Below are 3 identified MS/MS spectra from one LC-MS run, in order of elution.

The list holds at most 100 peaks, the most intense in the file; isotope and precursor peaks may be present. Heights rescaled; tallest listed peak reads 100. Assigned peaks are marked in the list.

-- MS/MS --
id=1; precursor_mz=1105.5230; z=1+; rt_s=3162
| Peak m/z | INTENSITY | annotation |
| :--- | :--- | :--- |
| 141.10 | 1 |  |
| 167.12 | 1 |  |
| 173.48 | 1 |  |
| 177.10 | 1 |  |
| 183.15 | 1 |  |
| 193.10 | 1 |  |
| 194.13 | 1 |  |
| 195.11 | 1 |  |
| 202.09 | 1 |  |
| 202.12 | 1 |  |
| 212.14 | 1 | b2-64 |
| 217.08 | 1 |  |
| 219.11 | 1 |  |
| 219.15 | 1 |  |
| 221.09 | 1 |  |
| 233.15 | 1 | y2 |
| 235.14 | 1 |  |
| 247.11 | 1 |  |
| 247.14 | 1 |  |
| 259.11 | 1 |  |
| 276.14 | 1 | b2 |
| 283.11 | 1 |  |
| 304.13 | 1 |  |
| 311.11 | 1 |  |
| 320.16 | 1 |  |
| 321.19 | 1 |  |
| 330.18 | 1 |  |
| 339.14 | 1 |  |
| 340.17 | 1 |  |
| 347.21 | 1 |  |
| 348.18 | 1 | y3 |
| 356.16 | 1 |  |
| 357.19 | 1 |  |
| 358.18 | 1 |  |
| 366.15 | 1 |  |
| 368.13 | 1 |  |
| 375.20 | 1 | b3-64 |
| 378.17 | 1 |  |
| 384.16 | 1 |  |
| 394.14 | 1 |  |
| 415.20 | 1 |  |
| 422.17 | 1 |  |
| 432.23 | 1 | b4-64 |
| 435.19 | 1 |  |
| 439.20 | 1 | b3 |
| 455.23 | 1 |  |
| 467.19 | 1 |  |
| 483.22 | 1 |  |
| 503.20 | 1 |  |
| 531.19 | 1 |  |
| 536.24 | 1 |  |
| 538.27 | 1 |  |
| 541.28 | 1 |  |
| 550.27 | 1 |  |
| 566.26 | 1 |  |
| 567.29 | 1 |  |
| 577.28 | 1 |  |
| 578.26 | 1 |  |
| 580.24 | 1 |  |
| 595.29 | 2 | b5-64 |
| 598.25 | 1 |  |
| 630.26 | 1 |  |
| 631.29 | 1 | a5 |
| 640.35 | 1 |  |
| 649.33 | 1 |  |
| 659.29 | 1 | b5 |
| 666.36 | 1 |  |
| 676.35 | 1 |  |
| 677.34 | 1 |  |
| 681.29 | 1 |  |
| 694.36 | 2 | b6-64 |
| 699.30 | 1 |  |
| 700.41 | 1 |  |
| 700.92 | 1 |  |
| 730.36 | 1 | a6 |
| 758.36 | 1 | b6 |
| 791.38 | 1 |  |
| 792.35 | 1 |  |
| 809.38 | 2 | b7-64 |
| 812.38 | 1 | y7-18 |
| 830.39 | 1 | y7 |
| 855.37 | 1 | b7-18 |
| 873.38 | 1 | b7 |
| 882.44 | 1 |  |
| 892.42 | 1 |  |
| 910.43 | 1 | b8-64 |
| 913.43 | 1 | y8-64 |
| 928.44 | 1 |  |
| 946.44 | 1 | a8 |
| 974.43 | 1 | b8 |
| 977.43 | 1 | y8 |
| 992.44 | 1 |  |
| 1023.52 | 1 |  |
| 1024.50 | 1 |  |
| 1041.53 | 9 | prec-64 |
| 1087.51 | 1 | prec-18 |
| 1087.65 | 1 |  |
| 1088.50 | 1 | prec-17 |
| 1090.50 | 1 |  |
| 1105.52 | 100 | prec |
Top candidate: KM[+15.9949]YGYVDTL (highly likely, 90%)
PTMs: oxidation on M2
Calculated monoisotopic mass: 1104.5161 Da
Precursor error: -0.4 ppm
Intensity explained: 82%
Bonds covered: 7 of 8
Taxon: Homo sapiens

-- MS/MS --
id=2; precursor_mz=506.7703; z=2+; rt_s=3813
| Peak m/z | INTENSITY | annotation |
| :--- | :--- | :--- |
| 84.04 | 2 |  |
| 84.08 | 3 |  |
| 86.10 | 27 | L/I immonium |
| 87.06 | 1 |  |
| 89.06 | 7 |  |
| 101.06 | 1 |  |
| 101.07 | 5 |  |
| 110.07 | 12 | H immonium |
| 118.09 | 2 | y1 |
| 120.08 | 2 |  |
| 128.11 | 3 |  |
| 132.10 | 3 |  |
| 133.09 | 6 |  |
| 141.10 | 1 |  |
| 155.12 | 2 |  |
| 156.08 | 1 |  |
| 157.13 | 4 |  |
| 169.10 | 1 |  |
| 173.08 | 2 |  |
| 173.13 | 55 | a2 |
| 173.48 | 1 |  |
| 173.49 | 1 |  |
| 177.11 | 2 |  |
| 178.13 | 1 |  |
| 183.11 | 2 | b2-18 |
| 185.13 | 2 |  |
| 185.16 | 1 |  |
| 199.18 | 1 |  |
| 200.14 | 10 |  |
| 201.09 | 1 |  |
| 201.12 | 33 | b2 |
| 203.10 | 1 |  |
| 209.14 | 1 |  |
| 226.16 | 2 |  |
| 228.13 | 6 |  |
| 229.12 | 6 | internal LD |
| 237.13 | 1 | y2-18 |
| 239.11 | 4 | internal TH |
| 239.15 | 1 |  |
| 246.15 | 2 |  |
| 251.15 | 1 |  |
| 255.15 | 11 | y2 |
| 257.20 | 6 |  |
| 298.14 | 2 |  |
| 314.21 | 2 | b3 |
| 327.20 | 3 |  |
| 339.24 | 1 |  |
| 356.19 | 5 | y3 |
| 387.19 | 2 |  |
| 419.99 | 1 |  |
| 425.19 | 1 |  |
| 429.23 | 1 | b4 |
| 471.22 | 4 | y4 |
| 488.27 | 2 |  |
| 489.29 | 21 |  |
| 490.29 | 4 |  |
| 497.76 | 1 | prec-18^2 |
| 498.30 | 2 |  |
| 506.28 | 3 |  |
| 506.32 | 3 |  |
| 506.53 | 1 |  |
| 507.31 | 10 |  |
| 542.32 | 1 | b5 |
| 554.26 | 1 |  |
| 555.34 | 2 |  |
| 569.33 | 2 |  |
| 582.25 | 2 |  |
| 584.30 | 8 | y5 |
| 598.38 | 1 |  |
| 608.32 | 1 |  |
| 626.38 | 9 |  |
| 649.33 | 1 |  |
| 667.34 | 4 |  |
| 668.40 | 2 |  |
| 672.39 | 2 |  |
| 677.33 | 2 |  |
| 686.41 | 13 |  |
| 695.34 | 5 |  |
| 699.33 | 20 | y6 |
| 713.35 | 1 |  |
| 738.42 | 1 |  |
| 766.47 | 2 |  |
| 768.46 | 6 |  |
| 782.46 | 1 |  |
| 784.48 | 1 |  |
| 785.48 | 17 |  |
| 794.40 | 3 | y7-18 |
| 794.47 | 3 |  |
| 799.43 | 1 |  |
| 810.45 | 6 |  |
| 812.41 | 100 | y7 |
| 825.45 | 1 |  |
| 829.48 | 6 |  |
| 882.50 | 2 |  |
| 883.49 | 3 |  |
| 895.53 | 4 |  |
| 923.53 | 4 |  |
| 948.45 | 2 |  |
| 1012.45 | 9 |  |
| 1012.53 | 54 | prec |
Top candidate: TVLDLDTHV (almost certain, 99%)
PTMs: none
Calculated monoisotopic mass: 1011.5237 Da
Precursor error: +2.3 ppm
Intensity explained: 57%
Bonds covered: 7 of 8
Taxon: Homo sapiens
Likely interfering peptide: NIVPKLTEV, charge 2, m/z 506.81; its peaks: b2 228.13, b3 327.20, y6 686.41, y7 785.48, b8 895.53

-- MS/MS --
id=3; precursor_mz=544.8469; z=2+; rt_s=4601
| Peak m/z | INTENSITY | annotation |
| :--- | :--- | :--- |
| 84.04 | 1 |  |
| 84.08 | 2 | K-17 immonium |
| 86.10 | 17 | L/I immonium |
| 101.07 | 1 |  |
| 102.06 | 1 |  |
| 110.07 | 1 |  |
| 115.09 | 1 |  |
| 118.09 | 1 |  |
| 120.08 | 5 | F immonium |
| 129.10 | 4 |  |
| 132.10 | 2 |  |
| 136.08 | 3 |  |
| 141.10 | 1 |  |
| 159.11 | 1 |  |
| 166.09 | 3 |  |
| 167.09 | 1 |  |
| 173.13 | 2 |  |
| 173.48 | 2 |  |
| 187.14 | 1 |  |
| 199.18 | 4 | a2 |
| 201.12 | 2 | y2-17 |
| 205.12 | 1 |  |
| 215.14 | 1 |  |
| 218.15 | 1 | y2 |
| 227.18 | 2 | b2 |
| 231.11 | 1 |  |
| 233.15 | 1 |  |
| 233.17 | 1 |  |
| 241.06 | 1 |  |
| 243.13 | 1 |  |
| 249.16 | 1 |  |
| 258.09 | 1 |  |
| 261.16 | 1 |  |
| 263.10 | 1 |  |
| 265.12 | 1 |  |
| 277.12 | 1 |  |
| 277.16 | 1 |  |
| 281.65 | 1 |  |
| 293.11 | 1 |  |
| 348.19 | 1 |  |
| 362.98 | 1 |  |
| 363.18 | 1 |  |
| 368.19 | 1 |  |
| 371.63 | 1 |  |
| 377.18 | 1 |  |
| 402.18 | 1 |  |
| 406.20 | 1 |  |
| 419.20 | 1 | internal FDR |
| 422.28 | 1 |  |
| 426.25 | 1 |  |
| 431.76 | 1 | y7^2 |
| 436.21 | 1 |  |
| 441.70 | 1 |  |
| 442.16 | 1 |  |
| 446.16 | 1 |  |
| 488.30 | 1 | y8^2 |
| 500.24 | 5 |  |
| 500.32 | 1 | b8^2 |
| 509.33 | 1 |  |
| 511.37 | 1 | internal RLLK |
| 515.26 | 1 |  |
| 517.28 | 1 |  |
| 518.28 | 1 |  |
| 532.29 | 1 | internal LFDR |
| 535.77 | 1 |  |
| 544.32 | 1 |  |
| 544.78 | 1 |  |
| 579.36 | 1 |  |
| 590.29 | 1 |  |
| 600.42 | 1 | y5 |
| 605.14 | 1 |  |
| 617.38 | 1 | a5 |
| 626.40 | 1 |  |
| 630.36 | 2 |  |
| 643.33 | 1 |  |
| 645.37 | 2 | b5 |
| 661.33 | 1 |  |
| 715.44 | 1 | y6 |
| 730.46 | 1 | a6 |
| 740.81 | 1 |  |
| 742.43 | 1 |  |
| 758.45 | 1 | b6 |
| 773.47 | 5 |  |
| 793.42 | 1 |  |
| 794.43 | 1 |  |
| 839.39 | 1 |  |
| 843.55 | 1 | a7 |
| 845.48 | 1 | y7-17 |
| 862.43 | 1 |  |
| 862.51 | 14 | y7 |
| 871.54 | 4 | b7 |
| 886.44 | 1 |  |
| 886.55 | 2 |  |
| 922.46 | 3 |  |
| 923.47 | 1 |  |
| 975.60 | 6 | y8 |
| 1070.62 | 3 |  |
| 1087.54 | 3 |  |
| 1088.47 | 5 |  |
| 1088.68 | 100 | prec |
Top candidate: ILFDRLLKA (highly likely, 95%)
PTMs: none
Calculated monoisotopic mass: 1087.6754 Da
Precursor error: +3.6 ppm
Intensity explained: 68%
Bonds covered: 8 of 8
Taxon: Homo sapiens

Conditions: Derived from Homo sapiens. Recorded for this sample: run type: fraction series; strain: SK-N-MC expressing HLA-A*02:01; material: cells; health: Ewing sarcoma; treatment: untreated; extract: HLA class I peptides (bb7.2 immunoprecipitation); fraction: 1. Data were acquired on peptides that had not been treated with a protease. Spectrometer: Orbitrap Fusion.